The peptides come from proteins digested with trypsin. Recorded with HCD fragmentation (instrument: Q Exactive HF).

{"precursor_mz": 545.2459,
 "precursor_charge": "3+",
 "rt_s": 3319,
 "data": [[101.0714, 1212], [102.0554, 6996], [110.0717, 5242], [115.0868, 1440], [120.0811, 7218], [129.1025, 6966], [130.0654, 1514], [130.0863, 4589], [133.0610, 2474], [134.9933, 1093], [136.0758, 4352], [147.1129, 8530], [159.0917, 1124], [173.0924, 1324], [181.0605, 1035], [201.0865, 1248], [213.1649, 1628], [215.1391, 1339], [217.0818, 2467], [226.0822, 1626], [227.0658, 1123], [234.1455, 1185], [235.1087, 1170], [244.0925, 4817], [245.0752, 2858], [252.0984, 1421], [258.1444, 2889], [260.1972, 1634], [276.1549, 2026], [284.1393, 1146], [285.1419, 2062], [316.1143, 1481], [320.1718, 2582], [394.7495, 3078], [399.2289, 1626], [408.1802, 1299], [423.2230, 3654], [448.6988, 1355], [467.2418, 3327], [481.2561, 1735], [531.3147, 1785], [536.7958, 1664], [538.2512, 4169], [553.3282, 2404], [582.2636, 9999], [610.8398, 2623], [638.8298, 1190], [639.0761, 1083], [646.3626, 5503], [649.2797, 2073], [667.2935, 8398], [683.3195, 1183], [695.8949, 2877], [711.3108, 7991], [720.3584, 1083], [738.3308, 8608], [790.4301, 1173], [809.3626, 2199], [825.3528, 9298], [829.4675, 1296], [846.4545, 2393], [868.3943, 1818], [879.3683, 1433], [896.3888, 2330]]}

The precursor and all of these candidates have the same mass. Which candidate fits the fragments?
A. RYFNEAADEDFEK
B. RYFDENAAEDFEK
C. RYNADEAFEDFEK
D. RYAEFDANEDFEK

B, peptide RYFDENAAEDFEK. A count of matched b and y ions gives 7 for A, 14 for B, 6 for C and 6 for D.

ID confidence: confident
Fragment matches: 102.0554 -> immonium E | 120.0811 -> immonium F | 129.1025 -> y(1)-18 | 130.0863 -> y(1)-17 | 136.0758 -> immonium Y | 147.1129 -> y(1) | 173.0924 -> int(AE-28) | 201.0865 -> int(AE) | 217.0818 -> int(DE-28) | 226.0822 -> int(EN-18) | 227.0658 -> int(DE-18) | 244.0925 -> int(EN) | 245.0752 -> int(DE) | 258.1444 -> y(2)-18 | 276.1549 -> y(2) | 316.1143 -> int(AED) | 320.1718 -> b(2) | 423.2230 -> y(3) | 448.6988 -> b(7)^2 | 467.2418 -> b(3) | 538.2512 -> y(4) | 582.2636 -> b(4) | 649.2797 -> y(5)-18 | 667.2935 -> y(5) | 683.3195 -> a(5) | 711.3108 -> b(5) | 738.3308 -> y(6) | 809.3626 -> y(7) | 825.3528 -> b(6) | 868.3943 -> a(7) | 879.3683 -> b(7)-17 | 896.3888 -> b(7)